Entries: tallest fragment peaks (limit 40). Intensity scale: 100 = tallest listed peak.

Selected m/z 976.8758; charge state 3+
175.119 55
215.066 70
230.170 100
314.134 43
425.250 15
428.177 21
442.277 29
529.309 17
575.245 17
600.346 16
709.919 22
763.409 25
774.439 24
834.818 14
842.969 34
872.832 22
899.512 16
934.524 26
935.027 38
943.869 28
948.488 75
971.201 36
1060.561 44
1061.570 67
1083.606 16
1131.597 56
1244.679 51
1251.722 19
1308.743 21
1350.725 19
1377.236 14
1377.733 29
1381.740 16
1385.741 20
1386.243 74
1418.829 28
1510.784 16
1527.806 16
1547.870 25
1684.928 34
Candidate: (tmt)-NVNFQK(succ)AIHEK(tmt)LGQYASPVAR
Conf.: 0.90
Formula: C126[13C]8H212N34[15N]2O37
Precursor mass error: +1.1 ppm
Explained intensity: 67%
Backbone bonds with an ion: 12 of 20
Neutral mass: 2927.606 Da
Order taken from the database: N1-K6, G13-Q14, P18-A20
Interpreted peaks: 175.119 is y1; 230.170 is tag ion; 425.250 is y4-NH3; 442.277 is y4; 529.309 is y5; 600.346 is y6; 709.919 is y11++; 763.409 is y7; 774.439 is y12++; 842.969 is y13++; 899.512 is y14++; 934.524 is b11++; 935.027 is y15++; 948.488 is y9; 971.201 is p-NH3+++; 1060.561 is b6; 1061.570 is y10; 1083.606 is b14++; 1131.597 is b7; 1244.679 is b8; 1381.740 is b9; 1418.829 is y11; 1510.784 is b10; 1547.870 is y12; 1684.928 is y13

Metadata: Species listed for the study: Canis lupus familiaris and Angiostrongylus vasorum. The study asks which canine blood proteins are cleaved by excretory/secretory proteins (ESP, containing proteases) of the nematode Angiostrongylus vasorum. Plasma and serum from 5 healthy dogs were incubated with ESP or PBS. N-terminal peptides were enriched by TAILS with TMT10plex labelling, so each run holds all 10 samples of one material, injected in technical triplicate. Sample conditions: material: serum; health: healthy; tmt channels: Angiostrongylus vasorum ESP-treated and PBS control, 5 dogs each; extract: post-polymer N-terminal peptides (TAILS). Digested with trypsin. Tandem mass spectra were obtained on Orbitrap Fusion Lumos by means of HCD fragmentation.